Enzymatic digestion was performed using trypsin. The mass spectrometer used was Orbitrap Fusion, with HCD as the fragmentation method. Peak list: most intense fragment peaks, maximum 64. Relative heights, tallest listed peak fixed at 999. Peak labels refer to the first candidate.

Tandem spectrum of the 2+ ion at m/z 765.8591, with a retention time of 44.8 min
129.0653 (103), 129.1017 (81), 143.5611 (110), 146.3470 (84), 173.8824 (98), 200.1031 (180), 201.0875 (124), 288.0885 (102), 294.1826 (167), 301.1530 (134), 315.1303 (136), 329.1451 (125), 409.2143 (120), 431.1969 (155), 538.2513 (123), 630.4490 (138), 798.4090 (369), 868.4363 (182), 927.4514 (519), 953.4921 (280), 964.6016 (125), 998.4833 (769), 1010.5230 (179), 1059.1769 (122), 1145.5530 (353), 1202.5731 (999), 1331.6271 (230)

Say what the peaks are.
1202.5731 [y10], 998.4833 [y8], 927.4514 [y7], 798.4090 [y6], 1145.5530 [y9], 1331.6271 [y11], 200.1031 [b3], 294.1826 [y2], 315.1303 [int(GAEG)], 301.1530 [a4], 329.1451 [b4], 201.0875 [int(AE)], 538.2513 [y4], 409.2143 [y3], 129.0653 [b2], 129.1017 [y1-H2O]

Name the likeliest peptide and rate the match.
* AGAEGFAEFLEDFK (firm)

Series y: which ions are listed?
y2, y3, y4, y6, y7, y8, y9, y10 and y11.

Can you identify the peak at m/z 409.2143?
mz=409.2143; ion=y3; description=the last 3 residues (DFK), charge 1+

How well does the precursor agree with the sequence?
Theoretical m/z = 765.8592, thus error = -0.1 ppm.